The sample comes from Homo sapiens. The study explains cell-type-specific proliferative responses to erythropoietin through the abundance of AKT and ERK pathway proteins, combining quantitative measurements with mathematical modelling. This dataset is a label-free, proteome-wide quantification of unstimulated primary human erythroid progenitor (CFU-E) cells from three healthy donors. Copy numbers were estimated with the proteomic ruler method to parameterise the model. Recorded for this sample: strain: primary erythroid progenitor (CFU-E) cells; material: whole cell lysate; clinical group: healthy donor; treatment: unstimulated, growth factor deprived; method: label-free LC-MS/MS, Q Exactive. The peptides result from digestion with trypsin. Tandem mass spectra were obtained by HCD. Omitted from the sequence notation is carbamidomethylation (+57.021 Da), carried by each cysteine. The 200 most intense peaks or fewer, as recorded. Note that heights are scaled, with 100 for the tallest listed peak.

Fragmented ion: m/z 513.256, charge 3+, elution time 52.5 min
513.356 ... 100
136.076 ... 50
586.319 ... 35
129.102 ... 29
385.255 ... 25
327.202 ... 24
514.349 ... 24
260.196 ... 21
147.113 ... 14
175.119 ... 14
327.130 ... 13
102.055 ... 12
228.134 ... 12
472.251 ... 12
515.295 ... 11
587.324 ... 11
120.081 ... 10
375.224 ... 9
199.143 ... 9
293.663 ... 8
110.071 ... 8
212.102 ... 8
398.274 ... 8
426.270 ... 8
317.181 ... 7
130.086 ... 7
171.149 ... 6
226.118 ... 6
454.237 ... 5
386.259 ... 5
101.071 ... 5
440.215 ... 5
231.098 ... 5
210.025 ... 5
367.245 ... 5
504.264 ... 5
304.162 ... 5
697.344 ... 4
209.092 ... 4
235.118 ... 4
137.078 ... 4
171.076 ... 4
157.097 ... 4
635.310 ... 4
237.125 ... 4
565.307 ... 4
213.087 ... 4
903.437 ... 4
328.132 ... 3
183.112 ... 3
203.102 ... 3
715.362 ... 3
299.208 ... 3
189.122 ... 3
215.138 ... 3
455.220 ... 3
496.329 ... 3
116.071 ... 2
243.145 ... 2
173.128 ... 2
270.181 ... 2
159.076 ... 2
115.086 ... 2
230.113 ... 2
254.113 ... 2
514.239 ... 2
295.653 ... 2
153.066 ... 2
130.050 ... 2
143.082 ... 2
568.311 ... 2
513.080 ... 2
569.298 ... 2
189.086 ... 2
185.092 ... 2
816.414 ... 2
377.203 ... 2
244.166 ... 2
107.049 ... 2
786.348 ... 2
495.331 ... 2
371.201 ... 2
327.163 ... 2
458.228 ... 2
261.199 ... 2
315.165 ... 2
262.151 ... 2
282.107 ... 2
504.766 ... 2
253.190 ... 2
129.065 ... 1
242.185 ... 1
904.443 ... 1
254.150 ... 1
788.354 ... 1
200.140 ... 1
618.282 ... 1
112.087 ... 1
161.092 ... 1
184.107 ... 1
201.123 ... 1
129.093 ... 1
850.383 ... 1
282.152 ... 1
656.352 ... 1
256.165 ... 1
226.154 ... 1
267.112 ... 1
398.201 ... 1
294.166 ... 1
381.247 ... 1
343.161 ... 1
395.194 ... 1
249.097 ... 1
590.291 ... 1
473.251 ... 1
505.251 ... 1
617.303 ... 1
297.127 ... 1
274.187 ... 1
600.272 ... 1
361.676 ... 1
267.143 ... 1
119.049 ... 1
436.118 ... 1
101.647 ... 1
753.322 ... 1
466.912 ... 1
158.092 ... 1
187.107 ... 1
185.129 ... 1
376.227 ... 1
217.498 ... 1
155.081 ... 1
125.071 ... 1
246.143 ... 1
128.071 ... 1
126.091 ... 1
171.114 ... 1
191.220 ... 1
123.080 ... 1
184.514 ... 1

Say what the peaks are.
101.071,Q immonium
102.055,E immonium
129.102,y1-18
130.086,y1-17
136.076,Y immonium
137.078,Y immonium iso1
147.113,y1
226.118,b2-17
242.185,y2-18
243.145,b2
260.196,y2
261.199,y2 iso1
293.663,y5(2+)
294.166,y5(2+) iso1
327.130,internal PNN[Deamidated]
328.132,internal PNN[Deamidated] iso1
343.161,internal NN[Deamidated]L
361.676,b6(2+)
371.201,b3
375.224,y3
376.227,y3 iso1
440.215,internal PNN[Deamidated]L
454.237,b4-18
455.220,b4-17
472.251,b4
473.251,b4 iso1
569.298,y5-17
586.319,y5
587.324,y5 iso1
617.303,b5-18
618.282,b5-17
635.310,b5
697.344,y6-18
715.362,y6
816.414,y7
903.437,y8
904.443,y8 iso1

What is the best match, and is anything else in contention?
#1 NKQTYSTEPNN[Deamidated]LK: secure